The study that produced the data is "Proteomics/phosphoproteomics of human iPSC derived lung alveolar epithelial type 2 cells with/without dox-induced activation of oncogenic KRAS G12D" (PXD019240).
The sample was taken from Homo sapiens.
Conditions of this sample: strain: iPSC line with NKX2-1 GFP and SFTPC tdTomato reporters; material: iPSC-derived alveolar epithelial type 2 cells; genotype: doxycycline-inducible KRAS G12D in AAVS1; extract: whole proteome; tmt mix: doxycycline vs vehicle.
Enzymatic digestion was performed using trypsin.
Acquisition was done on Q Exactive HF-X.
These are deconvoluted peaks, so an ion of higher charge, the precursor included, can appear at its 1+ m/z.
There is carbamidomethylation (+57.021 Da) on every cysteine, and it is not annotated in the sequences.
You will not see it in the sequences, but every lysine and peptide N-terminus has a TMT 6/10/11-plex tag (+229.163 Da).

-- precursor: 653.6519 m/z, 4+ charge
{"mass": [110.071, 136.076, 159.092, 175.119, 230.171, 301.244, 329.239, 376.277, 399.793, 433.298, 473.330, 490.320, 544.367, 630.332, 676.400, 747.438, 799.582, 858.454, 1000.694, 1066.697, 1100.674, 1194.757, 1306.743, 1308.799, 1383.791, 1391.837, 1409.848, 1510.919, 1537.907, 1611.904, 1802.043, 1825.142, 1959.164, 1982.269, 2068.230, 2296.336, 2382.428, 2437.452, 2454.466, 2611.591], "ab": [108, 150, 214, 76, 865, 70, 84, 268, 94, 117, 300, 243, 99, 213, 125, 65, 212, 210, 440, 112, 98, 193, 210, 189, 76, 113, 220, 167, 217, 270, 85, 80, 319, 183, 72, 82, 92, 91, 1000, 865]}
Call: VEGDLKGPEIDVKAPK
Estimated confidence: confident, 99%
Alternatives: none
Calculated monoisotopic mass: 2610.5768 Da
Share of listed intensity explained: 45%
Bonds covered: 8 of 15
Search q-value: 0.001
Protein match: Neuroblast differentiation-associated protein AHNAK (AHNAK, Q09666)
Position in protein: 1604-1619
Order not shown by the fragments: E2-D4, L5-K6, G7-E9, I10-D11, V12-K13
Explained peaks:
  230.171 intact tag
  301.244 a1
  329.239 b1
  376.277 y1
  473.330 y2
  544.367 y3
  630.332 b4
  1000.694 y5
  1100.674 b6
  1383.791 b9
  1611.904 b11
  1982.269 y12
  2068.230 b13
  2611.591 p